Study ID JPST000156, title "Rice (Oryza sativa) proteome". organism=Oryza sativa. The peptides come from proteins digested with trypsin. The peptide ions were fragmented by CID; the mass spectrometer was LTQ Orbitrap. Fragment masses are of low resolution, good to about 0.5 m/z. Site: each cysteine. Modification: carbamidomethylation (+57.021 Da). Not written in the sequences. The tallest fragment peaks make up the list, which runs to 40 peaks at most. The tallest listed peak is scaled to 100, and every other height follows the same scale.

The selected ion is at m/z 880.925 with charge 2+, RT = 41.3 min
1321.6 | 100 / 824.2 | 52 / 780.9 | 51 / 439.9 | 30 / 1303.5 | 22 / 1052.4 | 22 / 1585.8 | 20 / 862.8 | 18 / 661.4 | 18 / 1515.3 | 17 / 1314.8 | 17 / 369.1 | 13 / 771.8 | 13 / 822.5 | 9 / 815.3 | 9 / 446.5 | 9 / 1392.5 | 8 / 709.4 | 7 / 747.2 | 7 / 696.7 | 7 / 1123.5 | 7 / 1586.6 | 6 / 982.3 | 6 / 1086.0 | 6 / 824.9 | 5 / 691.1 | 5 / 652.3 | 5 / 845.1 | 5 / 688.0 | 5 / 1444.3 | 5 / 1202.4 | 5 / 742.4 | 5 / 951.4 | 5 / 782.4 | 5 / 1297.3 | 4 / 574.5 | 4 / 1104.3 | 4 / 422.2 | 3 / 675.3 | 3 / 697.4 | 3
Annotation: y4 446.5, y6 675.3, y7 822.5, y8 951.4, y9 1052.4, y10 1123.5, y12 1321.6, y12^2 661.4, y13 1392.5, y13^2 696.7, y15^2 780.9, y16^2 824.2, b4 369.1, b5 439.9, b8 709.4, y12-H2O 1303.5, y12-H2O^2 652.3, y13-H2O^2 688.0, y15-H2O^2 771.8, y16-H2O^2 815.3, b5-H2O 422.2, a9 782.4
Peptide candidates:
  (ac)-ASPAAPTATEFTQEAAR - 99%
Modifications: acetylation on the N-terminus; Elemental formula: C75H117N21O28; Backbone bonds with an ion: 10 of 16; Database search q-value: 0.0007; Organism: Oryza sativa; Observed mass: 1759.835 Da; Order not shown by the fragments: P3-A4, P6-T7, T12-Q13, E14-R17